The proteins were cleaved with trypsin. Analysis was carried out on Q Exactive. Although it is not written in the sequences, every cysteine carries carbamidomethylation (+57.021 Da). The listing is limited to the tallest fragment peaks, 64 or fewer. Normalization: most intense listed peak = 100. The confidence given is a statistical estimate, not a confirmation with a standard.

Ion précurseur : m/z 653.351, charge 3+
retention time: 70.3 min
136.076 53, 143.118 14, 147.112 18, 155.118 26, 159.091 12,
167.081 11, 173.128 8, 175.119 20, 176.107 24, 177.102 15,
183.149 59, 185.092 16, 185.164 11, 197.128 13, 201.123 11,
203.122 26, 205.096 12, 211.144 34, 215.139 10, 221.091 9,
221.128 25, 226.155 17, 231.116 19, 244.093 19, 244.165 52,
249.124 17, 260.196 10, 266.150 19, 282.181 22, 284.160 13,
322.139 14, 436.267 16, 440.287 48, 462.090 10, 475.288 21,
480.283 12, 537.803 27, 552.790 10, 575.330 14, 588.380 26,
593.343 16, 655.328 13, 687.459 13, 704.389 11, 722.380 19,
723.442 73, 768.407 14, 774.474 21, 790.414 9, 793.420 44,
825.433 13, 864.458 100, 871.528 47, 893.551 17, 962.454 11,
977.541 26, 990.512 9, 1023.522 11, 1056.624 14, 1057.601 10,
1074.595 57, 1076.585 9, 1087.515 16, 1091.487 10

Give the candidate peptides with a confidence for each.
KPPGAM[+15.9949]GIGFDPSVLSQLK
Confidence: very high

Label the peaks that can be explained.
y1 = 147.112, y2 = 260.196, y4 = 475.288, y5 = 588.380, y7 = 774.474, y8 = 871.528, y8 2+ = 436.267, b2 = 226.155, b7 = 655.328, b8 = 768.407, b9 = 825.433, b11 = 1087.515, b11-CH4SO = 1023.522

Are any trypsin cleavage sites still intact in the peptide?
None were missed.

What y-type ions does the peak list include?
y1, y2, y4, y5, y7 and y8.